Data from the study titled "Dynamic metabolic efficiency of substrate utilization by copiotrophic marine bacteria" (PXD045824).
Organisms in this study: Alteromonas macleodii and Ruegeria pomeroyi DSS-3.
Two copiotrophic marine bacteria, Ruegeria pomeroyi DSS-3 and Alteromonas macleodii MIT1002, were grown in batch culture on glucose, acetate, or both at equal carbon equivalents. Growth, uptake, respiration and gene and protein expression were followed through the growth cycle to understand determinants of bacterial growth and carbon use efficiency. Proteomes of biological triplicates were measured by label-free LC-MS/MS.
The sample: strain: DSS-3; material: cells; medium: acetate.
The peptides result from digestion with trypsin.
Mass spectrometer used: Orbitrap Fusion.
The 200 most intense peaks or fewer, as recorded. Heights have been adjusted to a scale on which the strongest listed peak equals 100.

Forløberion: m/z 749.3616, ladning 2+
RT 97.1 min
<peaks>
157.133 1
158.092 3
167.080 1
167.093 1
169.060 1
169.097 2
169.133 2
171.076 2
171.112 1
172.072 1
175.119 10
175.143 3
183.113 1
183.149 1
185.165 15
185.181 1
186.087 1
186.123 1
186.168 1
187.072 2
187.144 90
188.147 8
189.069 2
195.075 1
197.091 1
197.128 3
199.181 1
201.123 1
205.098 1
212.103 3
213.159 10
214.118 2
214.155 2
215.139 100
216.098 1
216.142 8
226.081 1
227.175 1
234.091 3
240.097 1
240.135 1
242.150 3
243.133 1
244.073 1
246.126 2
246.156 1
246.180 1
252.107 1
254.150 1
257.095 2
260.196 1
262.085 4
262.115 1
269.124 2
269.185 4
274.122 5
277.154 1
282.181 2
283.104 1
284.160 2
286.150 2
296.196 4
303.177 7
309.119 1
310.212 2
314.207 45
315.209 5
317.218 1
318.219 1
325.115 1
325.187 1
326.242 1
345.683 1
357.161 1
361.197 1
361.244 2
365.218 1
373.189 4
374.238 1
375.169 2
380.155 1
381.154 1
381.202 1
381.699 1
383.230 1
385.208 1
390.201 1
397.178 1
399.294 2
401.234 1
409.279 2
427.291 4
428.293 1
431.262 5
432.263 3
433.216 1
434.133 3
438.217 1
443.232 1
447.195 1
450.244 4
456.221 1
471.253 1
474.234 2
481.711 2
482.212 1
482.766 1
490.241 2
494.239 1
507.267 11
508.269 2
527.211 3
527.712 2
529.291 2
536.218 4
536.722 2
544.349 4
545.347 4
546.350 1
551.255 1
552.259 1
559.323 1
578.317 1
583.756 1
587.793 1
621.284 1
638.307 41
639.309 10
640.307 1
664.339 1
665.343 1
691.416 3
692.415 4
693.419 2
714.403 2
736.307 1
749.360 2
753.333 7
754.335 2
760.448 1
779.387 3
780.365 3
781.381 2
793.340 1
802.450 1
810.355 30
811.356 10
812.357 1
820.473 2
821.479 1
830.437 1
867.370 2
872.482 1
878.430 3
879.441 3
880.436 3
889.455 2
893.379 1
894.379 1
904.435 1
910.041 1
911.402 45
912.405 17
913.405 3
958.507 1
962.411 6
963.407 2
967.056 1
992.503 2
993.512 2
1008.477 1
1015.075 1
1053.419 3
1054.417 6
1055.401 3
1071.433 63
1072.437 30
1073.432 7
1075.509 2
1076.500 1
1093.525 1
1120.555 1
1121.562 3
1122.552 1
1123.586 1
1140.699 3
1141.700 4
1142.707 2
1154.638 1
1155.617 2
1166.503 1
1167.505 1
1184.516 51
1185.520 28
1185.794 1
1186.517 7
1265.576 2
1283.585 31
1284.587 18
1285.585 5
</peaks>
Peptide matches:
#1 TIVLC[Carbamidomethyl]TGDMGFGAR (prob. 0.99)
Mods: carbamidomethylation on C5
Chemical formula: C63H104N18O20S2
Theoretical neutral mass: 1496.7116 Da
Precursor error: -2.0 ppm
Backbone bonds with an ion: 12 of 13
Source protein: Serine--tRNA ligase (serS, Q5LR07)
Location: 319-332
Protein's organism: Ruegeria pomeroyi
Annotated peaks: 215.139 (b2); 187.144 (a2); 1071.433 (y10); 1184.516 (y11); 911.402 (y9); 314.207 (b3); 638.307 (y6); 1283.585 (y12); 810.355 (y8); 1072.437 (y10 isotope); 1185.520 (y11 isotope); 1284.587 (y12 isotope); 912.405 (y9 isotope); 185.165 (int IV-CO); 507.267 (y5); 639.309 (y6 isotope); 811.356 (y8 isotope); 175.119 (y1); 213.159 (int IV); 216.142 (b2 isotope); 188.147 (a2 isotope); 303.177 (y3); 1186.517 (y11 2nd isotope); 753.333 (y7); 1073.432 (y10 2nd isotope); 315.209 (b3 isotope); 274.122 (int LC[Carbamidomethyl]); 1285.585 (y12 2nd isotope); 427.291 (b4); 536.218 (y10++); 262.085 (int C[Carbamidomethyl]T); 373.189 (int VLC[Carbamidomethyl]); 450.244 (y4); 296.196 (b3-H2O); 197.128 (b2-H2O); 1053.419 (y10-H2O); 434.133 (int C[Carbamidomethyl]TGD); 913.405 (y9 2nd isotope); 527.211 (y10-H2O++); 158.092 (y1-NH3); 234.091 (int C[Carbamidomethyl]T-CO); 508.269 (y5 isotope); 375.169 (int LC[Carbamidomethyl]T); 286.150 (y3-NH3); 490.241 (y5-NH3); 246.126 (int LC[Carbamidomethyl]-CO); 399.294 (a4); 527.712 (y10-H2O++ isotope); 754.335 (y7 isotope); 409.279 (b4-H2O); 1265.576 (y12-H2O); 536.722 (y10++ isotope); 749.360 (precursor++); 474.234 (int VLC[Carbamidomethyl]T); 189.069 (int MG); 246.156 (y2); 1166.503 (y11-H2O); 357.161 (int LC[Carbamidomethyl]T-H2O); 447.195 (y9-H2O++); 433.216 (y4-NH3); 736.307 (y7-NH3); 812.357 (y8 2nd isotope); 326.242 (int IVL); 640.307 (y6 2nd isotope); 428.293 (b4 isotope); 244.073 (int C[Carbamidomethyl]T-H2O); 621.284 (y6-NH3); 205.098 (int GF); 583.756 (y11-H2O++)